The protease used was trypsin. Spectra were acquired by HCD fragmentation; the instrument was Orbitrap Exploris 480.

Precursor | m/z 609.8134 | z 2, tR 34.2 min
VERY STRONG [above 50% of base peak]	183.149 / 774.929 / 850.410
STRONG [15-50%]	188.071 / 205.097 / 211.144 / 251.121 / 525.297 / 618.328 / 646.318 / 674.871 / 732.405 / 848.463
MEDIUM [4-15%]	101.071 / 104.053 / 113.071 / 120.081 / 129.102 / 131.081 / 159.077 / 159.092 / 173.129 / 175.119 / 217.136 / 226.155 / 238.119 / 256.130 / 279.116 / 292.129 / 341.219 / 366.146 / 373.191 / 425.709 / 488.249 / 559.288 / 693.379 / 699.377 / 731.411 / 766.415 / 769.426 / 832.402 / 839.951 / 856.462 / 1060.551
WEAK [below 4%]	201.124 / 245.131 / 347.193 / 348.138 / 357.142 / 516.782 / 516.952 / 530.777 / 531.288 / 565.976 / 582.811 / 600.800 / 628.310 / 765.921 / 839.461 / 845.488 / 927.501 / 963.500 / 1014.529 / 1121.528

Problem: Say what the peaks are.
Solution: 205.097: y1 +W; 292.129: y2 +S; 850.410: y7; 425.709: y7^2; 963.500: y8 +I; 1060.551: y9 +P; 530.777: y9^2; 159.077: b2 +GT; 256.130: b3 +P; 856.462: b8; 927.501: b9 +A; 1014.529: b10 +S; 832.402: y7-H2O; 238.119: b3-H2O; 131.081: a2; 600.800: precursor-H2O^2; 488.249: internal-PKFD; 559.288: internal-PKFDA; 646.318: internal-PKFDAS; 120.081: F immonium; 159.092: W immonium

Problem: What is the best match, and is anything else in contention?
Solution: GTPIPKFDASW (prob. 0.99)